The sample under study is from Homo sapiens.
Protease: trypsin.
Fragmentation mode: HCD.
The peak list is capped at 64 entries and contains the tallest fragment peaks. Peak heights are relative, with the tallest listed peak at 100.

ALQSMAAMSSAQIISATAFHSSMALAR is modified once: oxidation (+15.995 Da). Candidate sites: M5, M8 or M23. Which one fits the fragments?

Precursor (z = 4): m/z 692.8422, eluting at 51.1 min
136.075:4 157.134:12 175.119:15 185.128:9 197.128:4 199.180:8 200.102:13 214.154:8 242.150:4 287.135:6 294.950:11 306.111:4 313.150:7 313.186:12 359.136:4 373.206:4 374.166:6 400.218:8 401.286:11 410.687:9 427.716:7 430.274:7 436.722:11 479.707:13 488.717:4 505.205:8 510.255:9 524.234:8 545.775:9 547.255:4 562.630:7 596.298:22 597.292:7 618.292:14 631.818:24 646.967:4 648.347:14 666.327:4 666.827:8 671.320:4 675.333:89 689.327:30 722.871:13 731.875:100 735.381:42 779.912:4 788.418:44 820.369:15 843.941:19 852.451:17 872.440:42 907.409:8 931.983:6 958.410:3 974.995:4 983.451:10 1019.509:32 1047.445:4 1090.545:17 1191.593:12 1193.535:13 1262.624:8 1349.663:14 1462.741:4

Modified at M5: ALQSM[Oxidation]AAMSSAQIISATAFHSSMALAR. M5 fits b5 at 547.255, b6 at 618.292 and b7 at 689.327; the alternative, M8, fails to. The ion evidence from y13 2+ at 675.333, y14 2+ at 731.875 and y15 2+ at 788.418 matches a modified M5 and not a modification on M23.

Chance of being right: 99%
Fragment assignments: 731.88 (y14 2+); 675.33 (y13 2+); 788.42 (y15 2+); 735.38 (y7); 872.44 (y8); 1019.51 (y9); 689.33 (b7); 631.82 (y12 2+); 596.30 (y11 2+); 843.94 (y16-NH3 2+); 852.45 (y16 2+); 1090.55 (y10); 175.12 (y1); 820.37 (b8); 1349.66 (y13); 648.35 (y6); 618.29 (b6); 722.87 (y14-H2O 2+); 1193.54 (b12); 200.10 (internal AQ); 313.19 (b3); 157.13 (a2); 1191.59 (y11); 436.72 (y8 2+); 510.26 (y9 2+); 185.13 (b2); 545.78 (y10 2+); 214.15 (internal LQ-CO); 907.41 (b9); 666.83 (y13-NH3 2+); 1262.62 (y12); 400.22 (b4); 427.72 (y8-H2O 2+); 430.27 (y4); 287.14 (internal SAQ); 374.17 (internal SSAQ); 242.15 (internal LQ); 666.33 (y13-H2O 2+); 547.26 (b5); 306.11 (internal SM[Oxidation]A); 779.91 (y15-NH3 2+); 1047.45 (b11-H2O); 1462.74 (y14); 975.00 (y19 2+); 373.21 (internal ISAT); 671.32 (b7-H2O)